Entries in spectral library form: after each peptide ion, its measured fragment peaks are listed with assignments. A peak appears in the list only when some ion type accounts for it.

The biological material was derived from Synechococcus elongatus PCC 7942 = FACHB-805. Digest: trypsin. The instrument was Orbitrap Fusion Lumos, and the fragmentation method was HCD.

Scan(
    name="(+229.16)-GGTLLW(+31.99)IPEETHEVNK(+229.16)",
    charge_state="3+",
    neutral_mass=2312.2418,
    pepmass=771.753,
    ions={110.071: (80, "Imm-H"), 199.108: (13, "internal-PE-CO"), 227.103: (24, "internal-PE"), 230.170: (65, "cleaved tag"), 239.114: (18, "internal-TH"), 267.109: (12, "internal-HE"), 356.145: (18, "internal-PEE"), 368.156: (9, "internal-ETH"), 376.276: (27, "y1"), 428.248: (22, "y5(2+)"), 445.263: (17, "b3"), 457.194: (10, "internal-PEET"), 490.319: (51, "y2"), 558.345: (66, "b4"), 589.388: (62, "y3"), 656.341: (27, "y9(2+)"), 671.430: (50, "b5"), 718.430: (66, "y4"), 723.295: (9, "internal-PEETHE"), 855.489: (26, "y5"), 861.503: (16, "a6"), 862.939: (9, "b13(2+)"), 889.499: (100, "b6"), 956.536: (17, "y6"), 974.588: (12, "a7"), 1002.583: (49, "b7"), 1311.674: (35, "y9"), 1357.719: (9, "b10")}
)
Reliability: fairly confident, 90%

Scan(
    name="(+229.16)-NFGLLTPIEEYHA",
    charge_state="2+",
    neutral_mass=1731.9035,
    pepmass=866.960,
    ions={110.071: (100, "Imm-H"), 120.081: (13, "Imm-F"), 136.076: (33, "Imm-Y"), 183.149: (17, "internal-PI-CO"), 209.103: (11, "y2-H2O"), 211.144: (13, "internal-PI"), 227.114: (86, "y2"), 230.170: (34, "cleaved tag"), 273.135: (6, "internal-YH-CO"), 301.130: (12, "internal-YH"), 340.187: (17, "internal-PIE"), 344.213: (15, "b1"), 390.178: (15, "y3"), 441.234: (6, "internal-TPIE"), 469.230: (9, "internal-PIEE"), 491.281: (7, "b2"), 548.303: (17, "b3"), 633.391: (10, "a4"), 661.388: (39, "b4"), 746.476: (7, "a5"), 774.471: (42, "b5"), 857.509: (15, "b6-H2O"), 858.397: (6, "y7"), 875.519: (60, "b6"), 1085.653: (6, "b8"), 1214.699: (10, "b9"), 1343.743: (13, "b10")}
)
Reliability: confident, 99%

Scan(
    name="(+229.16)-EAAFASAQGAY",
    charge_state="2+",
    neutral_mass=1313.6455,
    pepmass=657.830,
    ions={120.081: (51, "Imm-F"), 136.076: (67, "Imm-Y"), 182.081: (75, "y1"), 230.170: (56, "cleaved tag"), 253.119: (14, "y2"), 257.125: (20, "internal-AQG"), 359.213: (16, "b1"), 430.250: (24, "b2"), 501.288: (94, "b3"), 620.362: (16, "a4"), 648.356: (100, "b4"), 719.393: (83, "b5"), 788.413: (64, "b6-H2O"), 806.425: (94, "b6"), 849.465: (14, "a7"), 877.463: (48, "b7"), 1005.519: (14, "b8")}
)
Reliability: confident, 99%